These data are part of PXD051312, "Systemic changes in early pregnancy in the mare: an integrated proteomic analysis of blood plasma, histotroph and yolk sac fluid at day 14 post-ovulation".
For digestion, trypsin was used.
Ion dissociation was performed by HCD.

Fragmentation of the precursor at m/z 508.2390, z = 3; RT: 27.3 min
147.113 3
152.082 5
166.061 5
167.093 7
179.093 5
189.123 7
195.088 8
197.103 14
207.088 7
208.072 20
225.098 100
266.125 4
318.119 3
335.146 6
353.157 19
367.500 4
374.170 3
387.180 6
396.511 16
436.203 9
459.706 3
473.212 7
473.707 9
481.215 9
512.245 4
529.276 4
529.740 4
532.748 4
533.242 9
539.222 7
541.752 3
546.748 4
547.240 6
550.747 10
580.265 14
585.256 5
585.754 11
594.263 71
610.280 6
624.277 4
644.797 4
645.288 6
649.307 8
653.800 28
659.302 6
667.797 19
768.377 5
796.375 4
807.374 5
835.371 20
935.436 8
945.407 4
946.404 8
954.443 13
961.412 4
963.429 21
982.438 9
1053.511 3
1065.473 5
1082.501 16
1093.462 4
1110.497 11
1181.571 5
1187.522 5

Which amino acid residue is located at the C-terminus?
Alanine, A.

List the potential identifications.
SHQGEHERPEFVA - 99%

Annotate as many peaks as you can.
y2 = 189.12, a2 = 197.10, b2-H2O = 207.09, b2 = 225.10, internal HQ = 266.13, b3-H2O = 335.15, b3 = 353.16, internal PEF = 374.17, b8 2+ = 481.22, internal ERPE = 512.25, b9 2+ = 529.74, b5 = 539.22, b10-H2O 2+ = 585.26, b10-NH3 2+ = 585.75, b10 2+ = 594.26, b11 2+ = 667.80, b10 = 1187.52

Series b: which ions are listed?
b2, b3, b5, b8, b9, b10 and b11.

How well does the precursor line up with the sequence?
We calculate m/z 508.2393, so the error is -0.6 ppm.

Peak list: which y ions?
y2.